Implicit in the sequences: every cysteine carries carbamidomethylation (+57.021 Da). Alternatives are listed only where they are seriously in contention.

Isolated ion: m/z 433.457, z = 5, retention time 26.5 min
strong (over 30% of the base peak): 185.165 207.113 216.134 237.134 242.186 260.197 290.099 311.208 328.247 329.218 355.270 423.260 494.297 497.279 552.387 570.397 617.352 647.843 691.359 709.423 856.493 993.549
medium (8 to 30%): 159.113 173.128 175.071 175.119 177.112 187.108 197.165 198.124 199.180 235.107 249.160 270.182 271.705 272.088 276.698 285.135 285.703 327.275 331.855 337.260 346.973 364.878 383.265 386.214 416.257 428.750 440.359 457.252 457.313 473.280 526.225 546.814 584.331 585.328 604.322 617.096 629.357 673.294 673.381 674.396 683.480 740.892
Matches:
1) SKLKLIVSSDVHFSKAYLK (almost certain)
Molecular formula: C101H167N25O27 | Monoisotopic mass: 2162.2463 Da | Intensity explained: 67% | Bonds covered: 15 of 18 | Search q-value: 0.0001 | Protein match: Large ribosomal subunit protein eL22 (RpL22, P50887) | Position in protein: 237-255 | Species: Drosophila melanogaster | Observed mass: 2162.249 Da | Order not shown by the fragments: S1-K2, S14-K15, L18-K19
Labelled peaks:
y2 +LK	260.197
y3 +Y	423.260
y4 +A	494.297
y6 +SK	709.423
y7 +F	856.493
y7++	428.750
y8 +H	993.549
y8++	497.279
y8+++	331.855
y9++ +V	546.814
y9+++	364.878
y10++ +D	604.322
y11++ +S	647.843
y12++ +S	691.359
y13++ +V	740.892
b2 +SK	216.134
b3 +L	329.218
b4 +K	457.313
b5 +L	570.397
b5++	285.703
b6 +I	683.480
y2-H2O	242.186
b2-H2O	198.124
b3-H2O	311.208
b5-H2O	552.387
b5-H2O++	276.698
b7-NH3++	383.265
int. VS-CO	159.113
int. SS	175.071
int. VS	187.108
int. FS-CO	207.113
int. FS	235.107
int. VH	237.134
int. SSD-H2O	272.088
int. HF	285.135
int. SSD	290.099
int. LKL	355.270

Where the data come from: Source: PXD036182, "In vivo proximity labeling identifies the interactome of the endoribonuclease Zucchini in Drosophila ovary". Organism(s): Drosophila melanogaster. Experimental condition: material: ovary; genotype: transgenic Zucchini-TurboID; treatment: bait: Zucchini-TurboID; extract: streptavidin-enriched biotinylated peptides. The digestion used trypsin. Spectra were recorded on Orbitrap Eclipse using HCD fragmentation.